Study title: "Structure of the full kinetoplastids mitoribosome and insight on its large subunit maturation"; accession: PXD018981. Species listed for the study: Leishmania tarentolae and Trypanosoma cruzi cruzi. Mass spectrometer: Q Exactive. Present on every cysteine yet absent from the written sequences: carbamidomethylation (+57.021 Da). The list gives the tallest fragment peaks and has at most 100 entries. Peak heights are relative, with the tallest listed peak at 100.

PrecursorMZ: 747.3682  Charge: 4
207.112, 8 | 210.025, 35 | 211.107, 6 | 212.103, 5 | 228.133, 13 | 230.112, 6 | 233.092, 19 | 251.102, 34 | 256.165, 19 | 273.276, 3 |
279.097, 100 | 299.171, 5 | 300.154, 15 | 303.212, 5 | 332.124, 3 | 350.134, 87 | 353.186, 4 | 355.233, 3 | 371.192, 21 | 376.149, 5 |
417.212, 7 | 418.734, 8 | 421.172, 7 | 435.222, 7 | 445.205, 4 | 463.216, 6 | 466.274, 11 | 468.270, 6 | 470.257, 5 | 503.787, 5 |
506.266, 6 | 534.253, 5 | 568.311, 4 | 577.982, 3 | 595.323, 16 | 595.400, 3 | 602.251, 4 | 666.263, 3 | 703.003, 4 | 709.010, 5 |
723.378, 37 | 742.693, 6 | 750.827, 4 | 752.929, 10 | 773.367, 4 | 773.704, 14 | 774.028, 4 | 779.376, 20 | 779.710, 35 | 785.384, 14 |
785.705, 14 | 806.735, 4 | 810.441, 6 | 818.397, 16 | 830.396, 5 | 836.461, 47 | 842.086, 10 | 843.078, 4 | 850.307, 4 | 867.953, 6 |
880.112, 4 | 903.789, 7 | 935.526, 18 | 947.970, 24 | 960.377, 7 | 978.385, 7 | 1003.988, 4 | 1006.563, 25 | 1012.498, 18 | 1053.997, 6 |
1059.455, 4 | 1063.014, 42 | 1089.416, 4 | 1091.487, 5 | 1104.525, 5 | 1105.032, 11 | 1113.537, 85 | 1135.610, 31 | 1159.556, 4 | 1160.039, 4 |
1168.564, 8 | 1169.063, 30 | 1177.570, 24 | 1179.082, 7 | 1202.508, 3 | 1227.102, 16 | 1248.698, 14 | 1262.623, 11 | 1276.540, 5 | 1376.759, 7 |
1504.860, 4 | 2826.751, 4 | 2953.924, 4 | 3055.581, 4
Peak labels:
- internal QT-H2O, 212.103
- internal VQ, 228.133
- internal QT, 230.112
- a2, 251.102
- internal ALA, 256.165
- b2, 279.097
- internal AVQ, 299.171
- internal DAL, 300.154
- y2, 303.212
- b3-H2O, 332.124
- b3, 350.134
- y5-H2O^2+, 353.186
- internal ALAV, 355.233
- internal QIE, 371.192
- y6^2+, 418.734
- internal QEY, 421.172
- a4, 435.222
- b4-H2O, 445.205
- b4, 463.216
- y3, 466.274
- y7^2+, 468.270
- internal VLQE, 470.257
- y8^2+, 503.787
- a5, 506.266
- b5, 534.253
- y9^2+, 568.311
- y4, 595.323
- y17^3+, 709.010
- y5, 723.378
- y18^3+, 742.693
- y12^2+, 752.929
- y19^3+, 785.384
- y19^3+ isotope, 785.705
- y13^2+, 810.441
- y20^3+, 818.397
- y6, 836.461
- y21^3+, 842.086
- y14^2+, 867.953
- y7, 935.526
- y15^2+, 947.970
- y16-NH3^2+, 1003.988
- y8, 1006.563
- y16^2+, 1012.498
- y17-H2O^2+, 1053.997
- y17^2+, 1063.014
- y18-H2O^2+, 1104.525
- y18-NH3^2+, 1105.032
- y18^2+, 1113.537
- y9, 1135.610
- y19-H2O^2+, 1168.564
- y19-NH3^2+, 1169.063
- y19^2+, 1177.570
- y20^2+, 1227.102
- y10, 1248.698
- y21^2+, 1262.623
- y11, 1376.759
- y12, 1504.860
Leading candidate: YDALAVQTTECDDKQIEAVLQEYRK - almost certain
Molecular formula: C128H204N34O46S
Matched intensity: 78%
Bonds covered: 22 of 24
Observed mass: 2985.444 Da